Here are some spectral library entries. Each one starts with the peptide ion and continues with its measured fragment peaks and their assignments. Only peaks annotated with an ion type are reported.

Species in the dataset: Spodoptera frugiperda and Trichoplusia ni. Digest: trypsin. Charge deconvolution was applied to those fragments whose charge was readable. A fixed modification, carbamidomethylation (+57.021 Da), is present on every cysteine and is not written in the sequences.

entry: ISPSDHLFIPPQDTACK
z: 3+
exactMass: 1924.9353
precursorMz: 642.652
peaks:
  - mz: 110.072
    ab: 89
    assignment: "immonium H"
  - mz: 120.081
    ab: 101
    assignment: "immonium F"
  - mz: 129.102
    ab: 73
    assignment: "y1-H2O+"
  - mz: 130.086
    ab: 42
    assignment: "y1-NH3+"
  - mz: 133.043
    ab: 48
    assignment: "immonium C(cam)"
  - mz: 147.113
    ab: 70
    assignment: "y1+"
  - mz: 155.082
    ab: 43
    assignment: "internal TA-H2O"
  - mz: 173.092
    ab: 107
    assignment: "internal TA"
  - mz: 173.129
    ab: 249
    assignment: "a2+"
  - mz: 201.123
    ab: 177
    assignment: "b2+"
  - mz: 226.119
    ab: 42
    assignment: "internal PQ"
  - mz: 251.151
    ab: 51
    assignment: "internal HL"
  - mz: 307.143
    ab: 114
    assignment: "y2+"
  - mz: 323.170
    ab: 37
    assignment: "internal PPQ"
  - mz: 341.147
    ab: 51
    assignment: "internal PQD"
  - mz: 378.180
    ab: 44
    assignment: "y3+"
  - mz: 437.178
    ab: 93
    assignment: "internal PSDH"
  - mz: 438.197
    ab: 97
    assignment: "internal PPQD"
  - mz: 479.229
    ab: 80
    assignment: "y4+"
  - mz: 513.234
    ab: 36
    assignment: "internal PQDTA"
  - mz: 539.244
    ab: 37
    assignment: "internal PPQDT"
  - mz: 550.262
    ab: 201
    assignment: "internal PSDHL"
  - mz: 594.255
    ab: 79
    assignment: "y5+"
  - mz: 610.284
    ab: 57
    assignment: "internal PPQDTA"
  - mz: 637.295
    ab: 69
    assignment: "b6+"
  - mz: 697.330
    ab: 305
    assignment: "internal PSDHLF"
  - mz: 750.378
    ab: 47
    assignment: "b7+"
  - mz: 810.414
    ab: 138
    assignment: "b15++"
  - mz: 819.366
    ab: 495
    assignment: "y7+"
  - mz: 869.451
    ab: 36
    assignment: "a8+"
  - mz: 879.433
    ab: 42
    assignment: "b8-H2O+"
  - mz: 897.446
    ab: 91
    assignment: "b8+"
  - mz: 916.419
    ab: 1000
    assignment: "y8+"
  - mz: 1010.529
    ab: 46
    assignment: "b9+"
  - mz: 1029.500
    ab: 36
    assignment: "y9+"
Conf.: 0.99

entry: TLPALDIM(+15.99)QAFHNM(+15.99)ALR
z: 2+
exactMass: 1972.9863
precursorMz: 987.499
peaks:
  - mz: 110.072
    ab: 134
    assignment: "immonium H"
  - mz: 120.081
    ab: 229
    assignment: "immonium F"
  - mz: 175.119
    ab: 553
    assignment: "y1+"
  - mz: 187.144
    ab: 599
    assignment: "a2+"
  - mz: 215.139
    ab: 230
    assignment: "b2+"
  - mz: 282.182
    ab: 304
    assignment: "internal LPA"
  - mz: 288.203
    ab: 98
    assignment: "y2+"
  - mz: 312.192
    ab: 84
    assignment: "b3+"
  - mz: 359.241
    ab: 90
    assignment: "y3+"
  - mz: 365.220
    ab: 75
    assignment: "b4-H2O+"
  - mz: 383.230
    ab: 106
    assignment: "b4+"
  - mz: 397.209
    ab: 1000
    assignment: "internal PALD"
  - mz: 510.295
    ab: 142
    assignment: "internal PALDI"
  - mz: 556.323
    ab: 151
    assignment: "y5-CH4SO+"
  - mz: 593.333
    ab: 94
    assignment: "b6-H2O+"
  - mz: 620.320
    ab: 156
    assignment: "y5+"
  - mz: 693.380
    ab: 279
    assignment: "y6-CH4SO+"
  - mz: 757.376
    ab: 267
    assignment: "y6+"
  - mz: 840.443
    ab: 327
    assignment: "y7-CH4SO+"
  - mz: 904.445
    ab: 314
    assignment: "y7+"
  - mz: 911.483
    ab: 269
    assignment: "y8-CH4SO+"
  - mz: 975.484
    ab: 219
    assignment: "y8+"
  - mz: 1039.541
    ab: 289
    assignment: "y9-CH4SO+"
  - mz: 1103.543
    ab: 217
    assignment: "y9+"
  - mz: 1186.580
    ab: 372
    assignment: "y10-CH4SO+"
  - mz: 1299.665
    ab: 357
    assignment: "y11-CH4SO+"
  - mz: 1414.692
    ab: 331
    assignment: "y12-CH4SO+"
  - mz: 1598.808
    ab: 78
    assignment: "y14-CH4SO+"
  - mz: 1695.864
    ab: 912
    assignment: "y15-CH4SO+"
  - mz: 1759.866
    ab: 277
    assignment: "y15+"
Conf.: 0.99

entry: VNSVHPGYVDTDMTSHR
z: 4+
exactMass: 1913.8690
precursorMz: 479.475
peaks:
  - mz: 110.072
    ab: 1000
    assignment: "immonium H"
  - mz: 136.076
    ab: 424
    assignment: "immonium Y"
  - mz: 175.119
    ab: 542
    assignment: "y1+"
  - mz: 214.119
    ab: 88
    assignment: "b2+"
  - mz: 306.156
    ab: 115
    assignment: "internal SVH-H2O"
  - mz: 312.181
    ab: 129
    assignment: "y2+"
  - mz: 318.145
    ab: 144
    assignment: "internal PGY"
  - mz: 324.167
    ab: 89
    assignment: "internal SVH"
  - mz: 399.211
    ab: 266
    assignment: "y3+"
  - mz: 438.210
    ab: 101
    assignment: "internal NSVH"
  - mz: 500.258
    ab: 501
    assignment: "y4+"
  - mz: 532.240
    ab: 119
    assignment: "internal PGYVD"
  - mz: 613.287
    ab: 86
    assignment: "y5-H2O+"
  - mz: 631.298
    ab: 401
    assignment: "y5+"
  - mz: 746.324
    ab: 181
    assignment: "y6+"
  - mz: 962.398
    ab: 158
    assignment: "y8+"
Conf.: 0.99

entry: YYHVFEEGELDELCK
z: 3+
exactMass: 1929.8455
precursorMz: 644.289
peaks:
  - mz: 110.072
    ab: 450
    assignment: "immonium H"
  - mz: 120.081
    ab: 1000
    assignment: "immonium F"
  - mz: 129.102
    ab: 404
    assignment: "y1-H2O+"
  - mz: 130.086
    ab: 204
    assignment: "y1-NH3+"
  - mz: 133.043
    ab: 150
    assignment: "immonium C(cam)"
  - mz: 136.076
    ab: 543
    assignment: "immonium Y"
  - mz: 147.113
    ab: 360
    assignment: "y1+"
  - mz: 159.077
    ab: 98
    assignment: "internal EG-CO"
  - mz: 187.071
    ab: 234
    assignment: "internal EG"
  - mz: 201.123
    ab: 312
    assignment: "internal LD-CO"
  - mz: 209.140
    ab: 84
    assignment: "internal HV-CO"
  - mz: 215.139
    ab: 160
    assignment: "internal EL-CO"
  - mz: 217.082
    ab: 71
    assignment: "internal DE-CO"
  - mz: 229.118
    ab: 249
    assignment: "internal LD"
  - mz: 237.136
    ab: 131
    assignment: "internal HV"
  - mz: 243.134
    ab: 80
    assignment: "internal EL"
  - mz: 245.076
    ab: 237
    assignment: "internal DE"
  - mz: 301.129
    ab: 82
    assignment: "internal YH"
  - mz: 307.143
    ab: 674
    assignment: "y2+"
  - mz: 358.160
    ab: 212
    assignment: "internal ELD"
  - mz: 420.229
    ab: 228
    assignment: "y3+"
  - mz: 464.193
    ab: 727
    assignment: "b3+"
  - mz: 531.258
    ab: 100
    assignment: "y4-H2O+"
  - mz: 535.269
    ab: 74
    assignment: "a4+"
  - mz: 549.270
    ab: 240
    assignment: "y4+"
  - mz: 563.262
    ab: 293
    assignment: "b4+"
  - mz: 664.298
    ab: 641
    assignment: "y5+"
  - mz: 682.337
    ab: 133
    assignment: "a5+"
  - mz: 710.325
    ab: 150
    assignment: "b5+"
  - mz: 777.381
    ab: 390
    assignment: "y6+"
  - mz: 839.367
    ab: 172
    assignment: "b6+"
  - mz: 963.454
    ab: 113
    assignment: "y8+"
  - mz: 1025.437
    ab: 71
    assignment: "b8+"
  - mz: 1154.481
    ab: 98
    assignment: "b9+"
Conf.: 0.99